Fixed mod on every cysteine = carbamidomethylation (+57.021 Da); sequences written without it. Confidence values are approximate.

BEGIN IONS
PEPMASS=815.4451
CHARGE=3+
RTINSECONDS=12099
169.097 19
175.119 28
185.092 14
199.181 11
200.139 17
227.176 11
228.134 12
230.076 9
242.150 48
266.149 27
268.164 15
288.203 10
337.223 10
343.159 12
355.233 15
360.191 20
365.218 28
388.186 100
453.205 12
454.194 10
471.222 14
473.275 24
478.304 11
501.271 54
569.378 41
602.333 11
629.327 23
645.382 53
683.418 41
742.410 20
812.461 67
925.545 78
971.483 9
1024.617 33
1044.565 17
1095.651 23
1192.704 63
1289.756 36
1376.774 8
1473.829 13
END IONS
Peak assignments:
internal PA	169.097
y1	175.119
internal PS	185.092
internal LL-CO	199.181
internal LN-CO	200.139
internal LL	227.176
internal LN	228.134
internal ND	230.076
internal LQ	242.150
internal PPA	266.149
internal PAV	268.164
y2	288.203
internal LND	343.159
internal LLQ	355.233
a3	360.191
internal PPAV	365.218
b3	388.186
internal QLND	471.222
a4	473.275
internal PPAVI	478.304
b4	501.271
y5	569.378
b5	629.327
y12++	645.382
y6	683.418
b6	742.410
y7	812.461
y8	925.545
b8	971.483
y9	1024.617
y10	1095.651
y11	1192.704
y12	1289.756
y14	1473.829
Match: [Gln->pyro-Glu]-QYLLQLNDPSPPAVIENPALIR
Probability correct: 99%
Lower-ranked matches: n/a
Formula: C112H178N28O33 | Theoretical neutral mass: 2443.3111 Da | Intensity explained: 94% | Stretches of unproven order: Q1-L3, N7-D8, P9-S10, P18-L20

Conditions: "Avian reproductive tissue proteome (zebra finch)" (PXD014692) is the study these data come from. In terms of species, the sample is from Taeniopygia guttata. Conditions of this sample: run type: fraction series; extract: RIPA buffer protein extract, SDS-PAGE in-gel tryptic digest. Protease used: trypsin. Acquired on Q Exactive with HCD.